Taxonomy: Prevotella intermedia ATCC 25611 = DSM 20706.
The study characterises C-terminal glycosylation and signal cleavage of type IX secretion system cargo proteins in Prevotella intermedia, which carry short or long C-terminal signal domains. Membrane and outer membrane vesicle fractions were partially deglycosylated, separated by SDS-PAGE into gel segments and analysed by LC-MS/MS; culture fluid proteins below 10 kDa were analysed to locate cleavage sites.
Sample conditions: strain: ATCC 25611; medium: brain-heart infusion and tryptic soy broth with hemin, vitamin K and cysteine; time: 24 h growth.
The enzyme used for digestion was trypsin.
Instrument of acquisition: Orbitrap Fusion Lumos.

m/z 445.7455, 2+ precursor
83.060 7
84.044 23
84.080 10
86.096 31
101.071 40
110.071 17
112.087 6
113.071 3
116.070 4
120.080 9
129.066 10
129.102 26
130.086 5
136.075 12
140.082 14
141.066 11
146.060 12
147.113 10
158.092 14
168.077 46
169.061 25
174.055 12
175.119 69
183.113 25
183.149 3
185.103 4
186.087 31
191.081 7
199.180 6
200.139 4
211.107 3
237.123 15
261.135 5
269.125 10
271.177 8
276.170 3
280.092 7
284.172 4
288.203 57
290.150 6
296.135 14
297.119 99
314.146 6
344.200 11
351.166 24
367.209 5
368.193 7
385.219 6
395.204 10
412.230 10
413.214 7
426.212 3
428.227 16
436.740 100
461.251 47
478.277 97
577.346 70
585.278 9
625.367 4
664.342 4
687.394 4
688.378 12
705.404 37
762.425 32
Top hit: QGQVW(+3.99)IR
Probability: 90%
Alternative assignments: none
Formula: C39H63N13O11 | Theoretical neutral mass: 889.4770 Da | Explained intensity: 72% | From protein: Large ribosomal subunit protein uL16 (rplP, A0A0H5B2S9) | Organism: Prevotella intermedia | Measured neutral mass: 889.476 Da
Ions assigned: [(84.044, "immonium Q-17"), (86.096, "immonium L/I"), (101.071, "a(1)"), (112.087, "immonium R-17"), (158.092, "a(2)"), (168.077, "b(2)-18"), (169.061, "b(2)-17"), (175.119, "y(1)"), (186.087, "b(2)"), (271.177, "y(2)-17"), (288.203, "y(2)"), (290.150, "VW(+3.99) internal"), (296.135, "b(3)-18"), (297.119, "b(3)-17"), (314.146, "b(3)"), (385.219, "a(4)"), (395.204, "b(4)-18"), (413.214, "b(4)"), (436.740, "prec-18(2+)"), (461.251, "y(3)-17"), (478.277, "y(3)"), (577.346, "y(4)"), (585.278, "b(5)-18"), (688.378, "y(5)-17"), (705.404, "y(5)"), (762.425, "y(6)")]